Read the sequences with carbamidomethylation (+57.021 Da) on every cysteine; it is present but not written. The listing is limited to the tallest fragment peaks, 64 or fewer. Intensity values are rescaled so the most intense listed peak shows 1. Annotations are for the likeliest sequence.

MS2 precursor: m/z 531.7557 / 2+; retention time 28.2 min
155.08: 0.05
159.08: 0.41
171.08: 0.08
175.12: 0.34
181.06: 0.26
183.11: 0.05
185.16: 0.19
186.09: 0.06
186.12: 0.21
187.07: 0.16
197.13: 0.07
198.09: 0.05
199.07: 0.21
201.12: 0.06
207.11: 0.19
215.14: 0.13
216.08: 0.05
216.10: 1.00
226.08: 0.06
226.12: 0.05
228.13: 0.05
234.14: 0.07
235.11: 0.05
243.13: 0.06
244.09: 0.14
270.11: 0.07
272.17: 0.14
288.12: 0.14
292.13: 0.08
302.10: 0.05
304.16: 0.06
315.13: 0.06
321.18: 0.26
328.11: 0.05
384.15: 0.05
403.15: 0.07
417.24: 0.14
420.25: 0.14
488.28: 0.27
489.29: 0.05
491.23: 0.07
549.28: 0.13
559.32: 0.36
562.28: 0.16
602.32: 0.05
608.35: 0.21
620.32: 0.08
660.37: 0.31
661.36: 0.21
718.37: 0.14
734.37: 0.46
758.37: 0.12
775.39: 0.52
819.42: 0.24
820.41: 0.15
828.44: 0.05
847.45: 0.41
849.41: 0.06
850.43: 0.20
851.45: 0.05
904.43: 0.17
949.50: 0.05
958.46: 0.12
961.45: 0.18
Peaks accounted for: 175.12 y1+ +R | 304.16 y2+ +E | 417.24 y3+ +I | 488.28 y4+ +A | 559.32 y5+ +A | 660.37 y6+ +T | 775.39 y7+ +D | 904.43 y8+ +E | 961.45 y9+ +G | 159.08 b2+ +TG | 288.12 b3+ +E | 403.15 b4+ +D | 758.37 y7-NH3+ | 270.11 b3-H2O+ | 302.10 internal GED
Candidates, best first: {"TGEDTAAIER": "very strong"}
Calculated monoisotopic mass: 1061.4989 Da; Mass error: -1.9 ppm; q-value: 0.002; Neutral mass: 1061.497 Da; Stretches of unproven order: none

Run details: The protease used was trypsin. Analysis was carried out on Q Exactive.